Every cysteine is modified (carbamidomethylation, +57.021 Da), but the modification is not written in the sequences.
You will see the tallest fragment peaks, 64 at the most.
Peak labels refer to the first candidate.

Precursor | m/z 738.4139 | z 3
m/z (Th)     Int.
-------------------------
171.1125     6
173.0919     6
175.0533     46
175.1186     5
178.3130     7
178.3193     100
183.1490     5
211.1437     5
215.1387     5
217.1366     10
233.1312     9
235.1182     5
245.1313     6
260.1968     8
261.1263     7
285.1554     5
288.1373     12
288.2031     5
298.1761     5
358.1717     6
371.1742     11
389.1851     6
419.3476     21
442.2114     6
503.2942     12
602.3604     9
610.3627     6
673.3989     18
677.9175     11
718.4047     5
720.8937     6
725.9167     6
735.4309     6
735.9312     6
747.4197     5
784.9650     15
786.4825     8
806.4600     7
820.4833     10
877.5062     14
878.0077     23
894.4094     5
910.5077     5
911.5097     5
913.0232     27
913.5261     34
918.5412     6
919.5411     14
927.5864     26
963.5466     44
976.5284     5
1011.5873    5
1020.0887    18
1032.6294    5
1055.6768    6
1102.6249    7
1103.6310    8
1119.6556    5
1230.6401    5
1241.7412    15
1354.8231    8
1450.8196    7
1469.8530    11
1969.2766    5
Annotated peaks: 175.0533 (b1), 963.5466 (y19^2+), 913.5261 (y18^2+ isotope), 913.0232 (y18^2+), 927.5864 (y9), 878.0077 (y17^2+ isotope), 1020.0887 (y20^2+), 1241.7412 (y12), 784.9650 (y15^2+), 877.5062 (y17^2+), 288.1373 (b2), 1469.8530 (y14), 677.9175 (y13^2+), 371.1742 (b3-18), 820.4833 (y16^2+), 260.1968 (y2), 1354.8231 (y13), 442.2114 (b4-18), 171.1125 (int(AV)), 1055.6768 (y10), 358.1717 (int(TANA)), 735.9312 (y14^2+ isotope), 173.0919 (int(TA)), 389.1851 (b3), 735.4309 (y14^2+), 215.1387 (int(LT)), 285.1554 (int(NAV))
Best match: [+43.0058]-MLTANAVDLGEKPSVLSAILK (confidence 90%)
Modified residues: carbamylation on the N-terminus
Formula: C97H169N25O31S
Calculated mass: 2212.2137 Da
Matched intensity: 52%
Bonds covered: 12 of 20
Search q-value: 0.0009
Stretches of unproven order: G10-E11, P13-I19, L20-K21

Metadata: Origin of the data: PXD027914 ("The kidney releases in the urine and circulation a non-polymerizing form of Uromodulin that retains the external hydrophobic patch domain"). Sample conditions: organism: Homo sapiens; method: Orbitrap Fusion Lumos, trypsin digest, EThcD. Protease used: trypsin. Ions fragmented via HCD.